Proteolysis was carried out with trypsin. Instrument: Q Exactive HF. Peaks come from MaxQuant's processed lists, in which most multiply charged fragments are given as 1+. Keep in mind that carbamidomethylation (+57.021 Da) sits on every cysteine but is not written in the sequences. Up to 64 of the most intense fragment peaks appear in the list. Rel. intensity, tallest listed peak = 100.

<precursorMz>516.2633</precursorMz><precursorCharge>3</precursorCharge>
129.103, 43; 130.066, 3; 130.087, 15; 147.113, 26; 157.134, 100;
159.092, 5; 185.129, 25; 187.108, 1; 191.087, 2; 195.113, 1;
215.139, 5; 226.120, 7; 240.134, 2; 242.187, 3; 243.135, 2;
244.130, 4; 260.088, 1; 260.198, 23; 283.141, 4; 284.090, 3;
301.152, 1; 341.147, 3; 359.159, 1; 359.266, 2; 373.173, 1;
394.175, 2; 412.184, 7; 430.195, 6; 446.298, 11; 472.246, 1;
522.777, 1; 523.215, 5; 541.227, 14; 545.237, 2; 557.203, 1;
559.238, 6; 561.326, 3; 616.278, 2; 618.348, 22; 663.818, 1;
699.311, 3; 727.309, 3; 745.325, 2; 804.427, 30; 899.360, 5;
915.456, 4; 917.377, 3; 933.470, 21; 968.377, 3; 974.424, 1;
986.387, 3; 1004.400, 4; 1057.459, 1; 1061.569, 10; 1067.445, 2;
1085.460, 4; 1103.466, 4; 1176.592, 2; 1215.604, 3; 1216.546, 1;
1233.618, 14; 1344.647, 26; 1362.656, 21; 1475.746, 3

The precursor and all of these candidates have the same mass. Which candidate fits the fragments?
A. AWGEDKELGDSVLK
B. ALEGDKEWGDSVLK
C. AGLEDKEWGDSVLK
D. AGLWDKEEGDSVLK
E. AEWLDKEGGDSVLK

Answer: B

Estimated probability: 99%
Annotation: y1-H2O at 129.103, y1-NH3 at 130.087, y1 at 147.113, a2 at 157.134, W immonium at 159.092, b2 at 185.129, internal-SV at 187.108, y4-NH3++ at 215.139, y2-H2O at 242.187, internal-LE at 243.135, internal-DK at 244.130, internal-GDS at 260.088, y2 at 260.198, internal-GDK at 301.152, internal-GDSV at 359.159, y3 at 359.266, internal-DKE at 373.173, internal-EGDK at 430.195, y4 at 446.298, y9-NH3++ at 522.777, y5 at 561.326, y6 at 618.348, y7 at 804.427, y8-H2O at 915.456, y8 at 933.470, y9 at 1061.569, y10 at 1176.592, y11-H2O at 1215.604, y11 at 1233.618, y12-H2O at 1344.647, y12 at 1362.656, y13 at 1475.746